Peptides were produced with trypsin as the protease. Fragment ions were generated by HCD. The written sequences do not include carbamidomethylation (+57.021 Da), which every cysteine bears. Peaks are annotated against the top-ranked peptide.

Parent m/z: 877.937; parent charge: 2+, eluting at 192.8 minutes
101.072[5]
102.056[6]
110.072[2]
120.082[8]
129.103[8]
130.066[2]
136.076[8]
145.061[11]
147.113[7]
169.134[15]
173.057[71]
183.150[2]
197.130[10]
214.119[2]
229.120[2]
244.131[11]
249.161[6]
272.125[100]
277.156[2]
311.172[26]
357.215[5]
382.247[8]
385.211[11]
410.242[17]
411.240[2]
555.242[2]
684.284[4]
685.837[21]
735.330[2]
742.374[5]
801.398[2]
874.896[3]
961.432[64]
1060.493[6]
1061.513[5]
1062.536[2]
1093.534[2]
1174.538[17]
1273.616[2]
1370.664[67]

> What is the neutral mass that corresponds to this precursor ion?
The neutral mass is 1753.859 Da, from (m/z − 1.00728) × 2.

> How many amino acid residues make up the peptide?
A total of 15 residues.

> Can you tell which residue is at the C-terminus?
Lysine, symbol K.

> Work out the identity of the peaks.
b2 at 272.125 | b1 at 173.057 | y12 at 1370.664 | y8 at 961.432 | internal PVN at 311.172 | y12++ at 685.837 | internal PVNV at 410.242 | y10 at 1174.538 | internal PV-CO at 169.134 | b3 at 385.211 | a2 at 244.131 | a1 at 145.061 | internal PV at 197.130 | y1-H2O at 129.103 | y1 at 147.113 | imm(E) at 102.056 | y9 at 1060.493 | y13++ at 742.374 | a3 at 357.215 | imm(Q) at 101.072 | internal PEAQEE at 684.284 | y6 at 735.330 | y11 at 1273.616 | internal VN at 214.119 | internal PEAQE at 555.242

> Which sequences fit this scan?
[Carbamyl]-EVIPVNVPEAQEEMK - very strong